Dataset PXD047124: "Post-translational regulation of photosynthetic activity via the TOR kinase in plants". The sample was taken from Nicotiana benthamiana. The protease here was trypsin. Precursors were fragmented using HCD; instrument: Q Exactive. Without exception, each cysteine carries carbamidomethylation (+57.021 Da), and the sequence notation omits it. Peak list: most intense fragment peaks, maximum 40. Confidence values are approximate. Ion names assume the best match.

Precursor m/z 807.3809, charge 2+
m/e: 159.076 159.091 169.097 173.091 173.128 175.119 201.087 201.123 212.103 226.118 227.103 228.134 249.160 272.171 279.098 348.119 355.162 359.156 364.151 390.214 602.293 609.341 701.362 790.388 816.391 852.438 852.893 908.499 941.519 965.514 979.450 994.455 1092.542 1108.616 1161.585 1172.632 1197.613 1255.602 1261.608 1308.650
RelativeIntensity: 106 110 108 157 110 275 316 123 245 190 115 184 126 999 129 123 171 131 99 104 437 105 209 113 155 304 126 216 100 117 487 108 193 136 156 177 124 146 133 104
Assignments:
390.214 y3
602.293 y5
701.362 y6
816.391 y7
979.450 y8
1092.542 y9
1255.602 y10
159.076 b2
359.156 b4
212.103 b3-H2O
994.455 b9-H2O
364.151 int AEY
159.091 imm. W
Proposed peptide: ASAEYIYDVPDGWK [very strong, 99%]
Mods: none
Matched intensity: 33%
Cleavages seen: 8 of 13
Order not fixed by the main ion series: A1-S2, A3-E4, P10-D11, G12-K14